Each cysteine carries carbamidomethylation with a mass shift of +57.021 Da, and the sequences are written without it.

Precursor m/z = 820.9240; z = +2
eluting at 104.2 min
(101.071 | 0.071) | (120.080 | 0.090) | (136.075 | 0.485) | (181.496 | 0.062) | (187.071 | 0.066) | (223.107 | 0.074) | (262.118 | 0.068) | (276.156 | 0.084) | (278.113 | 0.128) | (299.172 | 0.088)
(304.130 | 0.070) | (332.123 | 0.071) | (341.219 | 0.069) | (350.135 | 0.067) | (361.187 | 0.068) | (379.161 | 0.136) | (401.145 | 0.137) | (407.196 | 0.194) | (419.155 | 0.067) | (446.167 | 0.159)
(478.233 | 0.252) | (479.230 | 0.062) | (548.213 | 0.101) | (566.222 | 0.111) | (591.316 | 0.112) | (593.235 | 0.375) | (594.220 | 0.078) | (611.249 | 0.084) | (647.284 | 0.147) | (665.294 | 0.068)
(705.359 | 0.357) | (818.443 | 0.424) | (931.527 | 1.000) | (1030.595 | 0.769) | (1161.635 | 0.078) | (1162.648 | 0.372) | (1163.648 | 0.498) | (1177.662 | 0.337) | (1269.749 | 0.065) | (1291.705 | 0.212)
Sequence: EGYNFVLLNLAMEK [near certain]
PTMs: none | Elemental formula: C75H117N17O22S | Calculated mass: 1639.8280 Da | Precursor mass error: +3.3 ppm | Explained intensity: 73% | Bonds covered: 11 of 13 | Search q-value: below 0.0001 | Species: Toxoplasma gondii | Measured neutral mass: 1639.833 Da
Annotation: F immonium at 120.080; Y immonium at 136.075; b2 at 187.071; int. NF at 262.118; y2 at 276.156; int. YN at 278.113; int. NLA at 299.172; b3-H2O at 332.123; int. LLN at 341.219; b3 at 350.135; int. NFV at 361.187; y3 at 407.196; b4-H2O at 446.167; y4 at 478.233; y5 at 591.316; b5-H2O at 593.235; b5-NH3 at 594.220; b5 at 611.249; y6 at 705.359; y7 at 818.443; y8 at 931.527; y9 at 1030.595; y10 at 1177.662; y11 at 1291.705

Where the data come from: Derived from Toxoplasma gondii ME49. Conditions of this sample: strain: ME49; extract: in-gel tryptic digest. Digestion of the proteins employed trypsin. The measurements were made on Orbitrap Eclipse.